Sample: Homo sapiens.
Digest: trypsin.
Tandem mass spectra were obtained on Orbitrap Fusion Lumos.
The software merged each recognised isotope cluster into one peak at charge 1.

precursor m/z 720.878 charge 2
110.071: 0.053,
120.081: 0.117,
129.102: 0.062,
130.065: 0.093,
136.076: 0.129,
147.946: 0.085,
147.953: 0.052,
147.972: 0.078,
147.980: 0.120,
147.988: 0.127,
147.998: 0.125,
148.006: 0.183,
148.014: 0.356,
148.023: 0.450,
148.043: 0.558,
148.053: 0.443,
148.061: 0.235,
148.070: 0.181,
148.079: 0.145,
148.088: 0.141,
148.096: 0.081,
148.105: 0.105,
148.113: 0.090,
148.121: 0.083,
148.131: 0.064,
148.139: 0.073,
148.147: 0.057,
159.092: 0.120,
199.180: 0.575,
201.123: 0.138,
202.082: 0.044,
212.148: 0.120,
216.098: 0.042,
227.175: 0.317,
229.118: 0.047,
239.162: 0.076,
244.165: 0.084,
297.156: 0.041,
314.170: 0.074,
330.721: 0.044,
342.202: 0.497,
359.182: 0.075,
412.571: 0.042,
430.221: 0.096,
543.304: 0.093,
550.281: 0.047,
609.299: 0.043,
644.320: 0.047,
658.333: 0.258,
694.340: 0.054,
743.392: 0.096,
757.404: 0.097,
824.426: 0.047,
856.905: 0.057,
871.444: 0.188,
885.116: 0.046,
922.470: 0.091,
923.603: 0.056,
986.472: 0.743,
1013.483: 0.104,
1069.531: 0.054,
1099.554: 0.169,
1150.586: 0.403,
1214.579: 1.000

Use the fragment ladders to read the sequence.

The precursor sits at m/z 720.878 with charge 2+, so the neutral mass is 1439.741 Da.

Series: y; read from: C-terminus; start: water plus a proton (19.018):
y? 212.148: +193.130 = residues left unassigned
y? 359.182: +147.034 = M(+15.99)
y? 430.221: +71.039 = A
y? 543.304: +113.083 = L/I
y? 658.333: +115.029 = D
y? 757.404: +99.071 = V
y? 871.444: +114.040 = N
y? 986.472: +115.028 = D
y? 1099.554: +113.082 = L/I
y? 1214.579: +115.025 = D
Whole peptide (MH+) minus the last y ion: 226.17 = possibly L/I + L/I

b series, reading in from the N-terminus, initial value a proton (1.007):
b2 227.175: +226.168 = possibly L/I + L/I
b3 342.202: +115.027 = D

Partial sequence: <gap 226.168>DLDNVDLAM[Oxidation]<gap 193.130>. L is written for L/I.

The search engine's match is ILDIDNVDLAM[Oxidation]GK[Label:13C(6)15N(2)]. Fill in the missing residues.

The gap of 226.168 is IL, calculated 226.168.
The gap of 193.130 is GK[Label:13C(6)15N(2)], calculated 193.131.
Total: 1439.742 Da calculated, 1439.741 Da from the precursor.

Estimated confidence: 99%
Fragment assignments:
199.180 a2
201.123 internal-LD-28
212.148 y2
227.175 b2
229.118 internal-LD
342.202 b3
359.182 y3
430.221 y4
543.304 y5
550.281 y10^2
658.333 y6
757.404 y7
871.444 y8
922.470 y9-64
986.472 y9
1099.554 y10
1150.586 y11-64
1214.579 y11